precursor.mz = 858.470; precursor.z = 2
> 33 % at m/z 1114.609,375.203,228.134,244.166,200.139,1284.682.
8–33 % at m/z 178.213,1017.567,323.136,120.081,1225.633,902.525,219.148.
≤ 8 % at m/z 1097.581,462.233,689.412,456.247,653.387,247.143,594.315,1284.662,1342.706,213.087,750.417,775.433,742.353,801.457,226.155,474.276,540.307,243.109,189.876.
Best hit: NIFVQPN[+0.9840]TILINSNK, probability 0.95
Monoisotopic mass: 1714.9254 Da
Intensity explained: 68%
Backbone bonds with an ion: 8 of 14
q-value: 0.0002
Organism: Trichoplusia ni
Observed mass: 1714.925 Da
Assignments: 120.081 [imm F]; 200.139 [a2]; 213.087 [int(PN[+0.9840])]; 219.148 [int(FV-CO)]; 228.134 [b2]; 247.143 [int(FV)]; 375.203 [b3]; 462.233 [y4]; 474.276 [b4]; 540.307 [int(PN[+0.9840]TIL)]; 653.387 [int(PN[+0.9840]TILI)]; 801.457 [y14 2+]; 902.525 [y8]; 1017.567 [y9]; 1097.581 [y10-NH3]; 1114.609 [y10]; 1225.633 [y11-NH3]

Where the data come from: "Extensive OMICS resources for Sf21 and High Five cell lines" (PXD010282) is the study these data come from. Species listed for the study: Spodoptera frugiperda and Trichoplusia ni. Sample conditions: strain: High Five; material: cells; extract: tryptic peptides, high pH reversed-phase prefractionated; method: MaxQuant Andromeda peak list, HCD FTMS. Proteins were subjected to digestion with trypsin. Charge deconvolution was applied to those fragments whose charge was readable.